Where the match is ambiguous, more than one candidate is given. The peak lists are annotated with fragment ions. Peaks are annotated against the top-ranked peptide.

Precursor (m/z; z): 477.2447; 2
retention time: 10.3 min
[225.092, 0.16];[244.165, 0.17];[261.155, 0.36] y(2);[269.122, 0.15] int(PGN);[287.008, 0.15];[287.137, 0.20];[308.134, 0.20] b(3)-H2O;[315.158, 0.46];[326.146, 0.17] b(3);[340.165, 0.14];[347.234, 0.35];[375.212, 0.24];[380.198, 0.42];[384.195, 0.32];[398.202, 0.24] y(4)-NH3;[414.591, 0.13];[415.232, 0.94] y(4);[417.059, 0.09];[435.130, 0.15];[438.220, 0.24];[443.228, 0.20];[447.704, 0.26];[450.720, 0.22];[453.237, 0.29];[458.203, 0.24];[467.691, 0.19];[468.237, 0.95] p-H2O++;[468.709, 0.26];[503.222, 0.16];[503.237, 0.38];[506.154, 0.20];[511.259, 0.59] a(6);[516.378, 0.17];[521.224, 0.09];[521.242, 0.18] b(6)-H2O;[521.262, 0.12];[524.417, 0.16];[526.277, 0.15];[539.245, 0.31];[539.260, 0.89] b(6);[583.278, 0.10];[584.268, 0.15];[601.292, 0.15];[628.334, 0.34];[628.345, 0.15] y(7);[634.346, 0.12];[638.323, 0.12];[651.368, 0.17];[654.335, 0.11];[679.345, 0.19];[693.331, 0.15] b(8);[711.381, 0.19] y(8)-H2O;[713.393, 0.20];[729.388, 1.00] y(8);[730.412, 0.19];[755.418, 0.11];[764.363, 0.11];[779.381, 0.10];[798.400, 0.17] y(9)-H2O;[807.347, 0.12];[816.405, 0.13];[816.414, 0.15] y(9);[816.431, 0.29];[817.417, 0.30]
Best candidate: HSTGGVPGNK (confident, 99%)
Modified residues: none; Precursor mass error: +2.3 ppm; Intensity explained: 40%; Residues the ladder does not order: G4-V6, P7-G8, N9-K10

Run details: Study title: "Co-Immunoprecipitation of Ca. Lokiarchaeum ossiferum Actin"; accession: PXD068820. Sample: Candidatus Lokiarchaeum ossiferum. Conditions of this sample: material: formaldehyde-crosslinked cell lysate; treatment: IgG beads (control); extract: immunoprecipitation, on-bead digest. The peptides result from digestion with trypsin. Acquisition instrument: timsTOF HT.